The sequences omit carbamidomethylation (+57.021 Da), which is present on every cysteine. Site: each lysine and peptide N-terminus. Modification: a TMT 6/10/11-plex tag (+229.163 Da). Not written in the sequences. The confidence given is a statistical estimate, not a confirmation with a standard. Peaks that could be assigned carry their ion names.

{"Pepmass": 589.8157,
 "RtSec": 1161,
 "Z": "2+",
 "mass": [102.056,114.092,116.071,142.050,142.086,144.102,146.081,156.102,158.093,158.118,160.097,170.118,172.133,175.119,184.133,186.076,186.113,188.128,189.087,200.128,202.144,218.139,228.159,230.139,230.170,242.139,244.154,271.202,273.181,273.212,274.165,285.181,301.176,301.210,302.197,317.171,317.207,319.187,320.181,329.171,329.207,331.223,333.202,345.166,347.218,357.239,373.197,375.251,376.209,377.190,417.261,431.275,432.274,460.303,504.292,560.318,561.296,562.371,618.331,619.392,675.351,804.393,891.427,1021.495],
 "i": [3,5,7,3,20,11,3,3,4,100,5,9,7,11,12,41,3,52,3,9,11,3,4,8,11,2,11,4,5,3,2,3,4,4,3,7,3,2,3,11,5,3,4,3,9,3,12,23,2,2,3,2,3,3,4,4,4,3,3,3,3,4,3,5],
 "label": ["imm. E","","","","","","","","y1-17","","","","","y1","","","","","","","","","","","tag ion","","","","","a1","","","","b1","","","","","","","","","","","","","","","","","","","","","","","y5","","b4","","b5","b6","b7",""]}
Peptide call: ATSEGESLR
Posterior probability: 0.90
Modified residues: only the fixed ones
Precursor mass error: +2.3 ppm
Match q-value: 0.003
Protein match: Striated muscle-specific serine/threonine-protein kinase (Speg, Q62407)
Residues: 2497-2505
Taxon: Mus musculus
Stretches of unproven order: T2-E4

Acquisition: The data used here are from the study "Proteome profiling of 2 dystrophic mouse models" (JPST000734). This sample is of Mus musculus origin. Sample conditions: strain: C57BL/6 background; material: tibialis anterior muscle; health: mixed: healthy and Duchenne muscular dystrophy models; time: 16 weeks of age; multiplexed genotypes: wild type, mdx, mdx52 (3 mice each); fraction: IEF fraction 47. Cleaved with trypsin. The fragmentation method was HCD, and the measurements were made on Q Exactive.